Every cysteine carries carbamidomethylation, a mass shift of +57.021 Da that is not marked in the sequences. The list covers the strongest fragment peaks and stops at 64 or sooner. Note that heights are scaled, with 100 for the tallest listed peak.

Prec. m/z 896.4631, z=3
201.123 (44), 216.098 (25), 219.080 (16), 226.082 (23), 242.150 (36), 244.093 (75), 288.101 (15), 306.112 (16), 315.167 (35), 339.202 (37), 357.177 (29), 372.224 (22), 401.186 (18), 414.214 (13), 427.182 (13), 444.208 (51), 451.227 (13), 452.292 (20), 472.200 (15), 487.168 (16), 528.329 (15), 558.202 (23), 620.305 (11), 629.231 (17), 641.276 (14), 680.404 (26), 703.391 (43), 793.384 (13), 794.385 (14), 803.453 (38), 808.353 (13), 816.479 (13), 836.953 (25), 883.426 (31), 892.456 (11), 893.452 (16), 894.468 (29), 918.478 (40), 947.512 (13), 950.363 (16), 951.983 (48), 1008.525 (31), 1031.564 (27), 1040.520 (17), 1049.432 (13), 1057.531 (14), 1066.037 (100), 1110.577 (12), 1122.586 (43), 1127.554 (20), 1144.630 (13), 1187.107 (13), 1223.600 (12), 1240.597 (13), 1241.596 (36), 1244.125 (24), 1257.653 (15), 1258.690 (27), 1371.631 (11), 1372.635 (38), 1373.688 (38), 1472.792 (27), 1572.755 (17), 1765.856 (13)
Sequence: SINEIDIDDSIVDNLIDFQRPQK (0.90)
Mods: none; Theoretical neutral mass: 2686.3450 Da; Precursor error: +8.4 ppm; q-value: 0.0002; Protein match: Enhancer of mRNA-decapping protein 4 (PSYICH_LOCUS10924, A0A9P0CY00); Order taken from the database: S1-I2, S10-I11, V12-D13, N14-L15, F18-Q19, P21-K23
Ions assigned: {"b2": 201.123, "internal NE-CO": 216.098, "internal NE-H2O": 226.082, "internal NE": 244.093, "b3": 315.167, "internal INE": 357.177, "y3": 372.224, "b4-NH3": 427.182, "b4": 444.208, "y7-NH3^2": 451.227, "y4": 528.329, "y6": 803.453, "y14^2": 836.953, "y15^2": 894.468, "y7": 918.478, "y16^2": 951.983, "y17^2": 1008.525, "y8": 1031.564, "y18-NH3^2": 1057.531, "y18^2": 1066.037, "y19^2": 1122.586, "y20^2": 1187.107, "y21^2": 1244.125, "y10": 1258.690, "y12": 1472.792}

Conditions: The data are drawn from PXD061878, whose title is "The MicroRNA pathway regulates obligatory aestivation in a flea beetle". Material from Psylliodes chrysocephalus was analysed. Conditions of this sample: material: whole body, adult females (pool of 4). Digestion enzyme: trypsin. The peptide ions were fragmented by HCD; the mass spectrometer was Q Exactive.